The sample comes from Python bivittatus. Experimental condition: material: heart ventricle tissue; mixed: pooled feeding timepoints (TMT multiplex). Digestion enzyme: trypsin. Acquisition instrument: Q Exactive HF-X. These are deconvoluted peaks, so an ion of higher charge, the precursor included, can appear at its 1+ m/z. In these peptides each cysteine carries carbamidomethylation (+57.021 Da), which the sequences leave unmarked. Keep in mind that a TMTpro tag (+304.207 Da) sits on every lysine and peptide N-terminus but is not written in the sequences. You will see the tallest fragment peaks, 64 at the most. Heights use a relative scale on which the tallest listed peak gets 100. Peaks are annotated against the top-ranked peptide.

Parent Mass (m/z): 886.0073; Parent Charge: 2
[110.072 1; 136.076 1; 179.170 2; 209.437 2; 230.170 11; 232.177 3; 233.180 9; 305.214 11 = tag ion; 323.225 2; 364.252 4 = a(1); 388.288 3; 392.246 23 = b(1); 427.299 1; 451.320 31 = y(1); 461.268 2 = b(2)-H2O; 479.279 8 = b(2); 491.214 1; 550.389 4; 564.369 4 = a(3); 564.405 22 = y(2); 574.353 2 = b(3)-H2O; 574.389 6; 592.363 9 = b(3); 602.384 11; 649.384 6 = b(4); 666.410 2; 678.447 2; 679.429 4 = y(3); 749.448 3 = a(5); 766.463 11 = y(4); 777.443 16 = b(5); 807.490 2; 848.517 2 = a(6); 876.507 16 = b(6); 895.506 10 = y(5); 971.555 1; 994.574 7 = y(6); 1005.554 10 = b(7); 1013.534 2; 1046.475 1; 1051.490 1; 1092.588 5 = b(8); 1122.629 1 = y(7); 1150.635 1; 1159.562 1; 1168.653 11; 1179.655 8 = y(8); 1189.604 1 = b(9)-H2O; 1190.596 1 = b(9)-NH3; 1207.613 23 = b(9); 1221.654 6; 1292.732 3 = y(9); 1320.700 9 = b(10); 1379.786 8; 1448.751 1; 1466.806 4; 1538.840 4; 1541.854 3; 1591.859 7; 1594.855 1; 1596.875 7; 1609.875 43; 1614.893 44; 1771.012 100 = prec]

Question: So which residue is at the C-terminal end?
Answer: Lysine, symbol K.

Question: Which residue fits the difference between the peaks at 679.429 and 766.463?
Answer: The two peaks differ by 87.034; this matches serine (S), residue mass 87.032.

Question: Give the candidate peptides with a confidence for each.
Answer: {"SSLGQVESDIK": "high, 99%"}

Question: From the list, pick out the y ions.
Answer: y1, y2, y3, y4, y5, y6, y7, y8 and y9.